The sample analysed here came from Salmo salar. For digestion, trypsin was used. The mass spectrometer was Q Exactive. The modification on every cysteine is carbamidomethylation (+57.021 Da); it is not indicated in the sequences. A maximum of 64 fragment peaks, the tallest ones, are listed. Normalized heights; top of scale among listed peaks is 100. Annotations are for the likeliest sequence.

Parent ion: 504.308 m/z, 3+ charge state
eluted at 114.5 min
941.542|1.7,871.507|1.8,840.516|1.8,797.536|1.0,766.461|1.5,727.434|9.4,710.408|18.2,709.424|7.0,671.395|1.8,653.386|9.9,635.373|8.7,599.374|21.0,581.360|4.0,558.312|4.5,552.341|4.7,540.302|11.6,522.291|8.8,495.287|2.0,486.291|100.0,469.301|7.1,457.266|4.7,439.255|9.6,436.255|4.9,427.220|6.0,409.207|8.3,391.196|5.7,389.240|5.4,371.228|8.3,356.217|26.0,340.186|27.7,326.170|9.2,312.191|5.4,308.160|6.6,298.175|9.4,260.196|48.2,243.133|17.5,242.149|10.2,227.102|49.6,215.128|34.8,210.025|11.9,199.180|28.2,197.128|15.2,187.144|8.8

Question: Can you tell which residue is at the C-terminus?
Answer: K, lysine.

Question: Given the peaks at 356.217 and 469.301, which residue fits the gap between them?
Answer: With a residue mass of 113.084, leucine or isoleucine (L/I) matches the gap of 113.084.

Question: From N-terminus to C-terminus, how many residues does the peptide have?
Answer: Length: 13 residues.

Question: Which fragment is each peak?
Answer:
199.180,a2
227.102,int. PE
242.149,int. LQ
243.133,int. LE
260.196,y2
340.186,int. IPE
356.217,b3
371.228,y3-H2O
389.240,y3
457.266,int. LEIT
469.301,b4
486.291,y4
552.341,b5-H2O
581.360,y5-H2O
599.374,y5
653.386,b6-H2O
671.395,b6
709.424,y6-H2O
710.408,y6-NH3
727.434,y6
840.516,y7

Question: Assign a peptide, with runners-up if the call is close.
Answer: LLEITTLQIPEIK 0.98

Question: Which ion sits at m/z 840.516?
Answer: m/z 840.516, ion y7, the last 7 residues (LQIPEIK), charge 1+.

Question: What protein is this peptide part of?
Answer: Apolipoprotein B-100 isoform X1 (apobb.1, A0A1S3M8X5), residues 2571 to 2583.

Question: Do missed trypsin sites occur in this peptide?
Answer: The peptide contains none.

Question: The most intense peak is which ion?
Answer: The identity of the m/z 486.291 peak is y4: the last 4 residues (PEIK), charge 1+.